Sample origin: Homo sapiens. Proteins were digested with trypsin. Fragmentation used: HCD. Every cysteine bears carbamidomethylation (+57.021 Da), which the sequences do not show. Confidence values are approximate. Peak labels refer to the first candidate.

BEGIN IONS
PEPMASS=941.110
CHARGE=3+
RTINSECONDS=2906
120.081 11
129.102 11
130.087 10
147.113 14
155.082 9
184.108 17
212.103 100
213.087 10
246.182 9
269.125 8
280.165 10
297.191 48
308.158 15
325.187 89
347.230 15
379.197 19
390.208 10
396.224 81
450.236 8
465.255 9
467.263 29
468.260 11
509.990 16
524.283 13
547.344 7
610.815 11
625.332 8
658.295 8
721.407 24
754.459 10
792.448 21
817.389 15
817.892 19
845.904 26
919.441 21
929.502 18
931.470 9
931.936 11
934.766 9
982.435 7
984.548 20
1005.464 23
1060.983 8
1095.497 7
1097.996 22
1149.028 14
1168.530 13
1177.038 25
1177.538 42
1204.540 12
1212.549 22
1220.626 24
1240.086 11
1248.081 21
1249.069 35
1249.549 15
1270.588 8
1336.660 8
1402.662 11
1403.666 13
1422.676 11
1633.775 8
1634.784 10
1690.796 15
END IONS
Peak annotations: y24++ isotope at 1177.538, y17++ at 845.904, y24++ at 1177.038, y7+ at 721.407, y12+ at 1220.626, y20++ at 1005.464, y22++ at 1097.996, y25++ at 1212.549, y26++ at 1248.081, y18++ at 919.441, y8+ at 792.448, y16++ isotope at 817.892, y9+ at 929.502, y16++ at 817.389, y3+ at 347.230, y17+ at 1690.796, y1+ at 147.113, y24-NH3++ at 1168.530, y1-H2O+ at 129.102, y12++ at 610.815, Imm-F at 120.081, y14+ at 1422.676, y16+ isotope at 1634.784, y1-NH3+ at 130.087, y2+ at 246.182, y9++ at 465.255, y16+ at 1633.775, y21-NH3++ at 1060.983, internal-GPN at 269.125, y5+ at 547.344
Top candidate: [Acetyl]-NGLAAGTGQGDFGPNSDGSFHASSSLTVK (high, 99%)
Modifications: acetylation on the N-terminus
Molecular formula: C119H181N35O45
Theoretical neutral mass: 2820.2951 Da
Explained intensity: 41%
Organism: Homo sapiens
Order not fixed by the main ion series: N1-L3, G6-T7, G8-Q9, G10-D11, P14-N15, S16-D17, G18-F20, S25-L26